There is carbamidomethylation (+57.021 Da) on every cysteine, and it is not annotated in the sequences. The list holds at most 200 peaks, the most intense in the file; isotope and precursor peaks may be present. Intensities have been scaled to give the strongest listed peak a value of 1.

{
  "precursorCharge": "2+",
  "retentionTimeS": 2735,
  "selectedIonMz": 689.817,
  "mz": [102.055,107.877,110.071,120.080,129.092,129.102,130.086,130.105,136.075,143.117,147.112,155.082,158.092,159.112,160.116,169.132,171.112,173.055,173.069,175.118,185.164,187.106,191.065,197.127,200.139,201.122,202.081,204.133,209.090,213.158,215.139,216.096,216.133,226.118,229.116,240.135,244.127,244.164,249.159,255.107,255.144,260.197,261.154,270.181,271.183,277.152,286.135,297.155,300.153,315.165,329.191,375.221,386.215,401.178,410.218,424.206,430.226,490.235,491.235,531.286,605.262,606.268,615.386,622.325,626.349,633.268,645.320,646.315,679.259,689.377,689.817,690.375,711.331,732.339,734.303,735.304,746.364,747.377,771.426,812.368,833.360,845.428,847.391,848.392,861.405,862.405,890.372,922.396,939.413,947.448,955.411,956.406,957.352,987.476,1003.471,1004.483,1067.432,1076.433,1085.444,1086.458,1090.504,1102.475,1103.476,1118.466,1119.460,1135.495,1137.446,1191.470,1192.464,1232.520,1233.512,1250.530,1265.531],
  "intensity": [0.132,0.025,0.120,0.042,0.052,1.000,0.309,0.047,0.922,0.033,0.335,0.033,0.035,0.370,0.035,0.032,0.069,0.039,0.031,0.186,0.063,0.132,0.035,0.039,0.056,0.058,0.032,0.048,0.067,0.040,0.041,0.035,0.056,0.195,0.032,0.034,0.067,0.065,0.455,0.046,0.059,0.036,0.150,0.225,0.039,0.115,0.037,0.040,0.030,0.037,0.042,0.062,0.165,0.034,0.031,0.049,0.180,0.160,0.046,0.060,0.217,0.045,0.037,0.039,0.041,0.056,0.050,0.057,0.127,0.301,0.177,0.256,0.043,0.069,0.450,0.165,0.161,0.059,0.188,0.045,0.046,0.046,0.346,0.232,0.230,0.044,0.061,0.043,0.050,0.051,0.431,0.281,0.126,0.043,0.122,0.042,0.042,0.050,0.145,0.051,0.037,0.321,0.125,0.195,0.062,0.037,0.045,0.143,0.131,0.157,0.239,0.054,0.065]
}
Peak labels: y(1) +K (147.11); y(2) +N (261.15); y(7) (939.41); y(8) +Y (1102.48); y(9) +Y (1265.53); y(9)^2 (633.27); b(2) +LY (277.15); b(5) +YDR (711.33); b(7) +ED (955.41); b(8) +Y (1118.47); b(9) +N (1232.52); y(1)-H2O (129.10); y(1)-NH3 (130.09); y(2)-NH3 (244.13); y(7)-NH3 (922.40); y(8)-NH3 (1085.44); a(2) (249.16); prec^2 (689.82); internal DRE (401.18); immonium E (102.06); immonium Y (136.08); y(1)-H2O isotope (130.11); b(7) isotope (956.41); y(8) isotope (1103.48); b(8) isotope (1119.46)
Top hit: LYYDREDYNK 98%
Modifications: none
Elemental formula: C62H87N15O21
Calculated monoisotopic mass: 1377.6201 Da
Share of listed intensity explained: 42%
Bonds covered: 7 of 9
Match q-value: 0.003
From protein: COP9 signalosome complex subunit 2 (MEDL_5349, A0A8S3Q247)
Residues: 152-161
Species: Mytilus edulis

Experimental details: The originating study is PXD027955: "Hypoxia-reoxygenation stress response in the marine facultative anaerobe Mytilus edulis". Sample: Mytilus edulis. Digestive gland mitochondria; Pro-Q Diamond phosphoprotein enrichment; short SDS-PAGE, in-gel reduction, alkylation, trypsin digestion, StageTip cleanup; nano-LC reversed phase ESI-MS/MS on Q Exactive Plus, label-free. Experimental condition: material: digestive gland mitochondria; extract: phosphoprotein enrichment; treatment: normoxic control. Proteins were proteolysed with trypsin.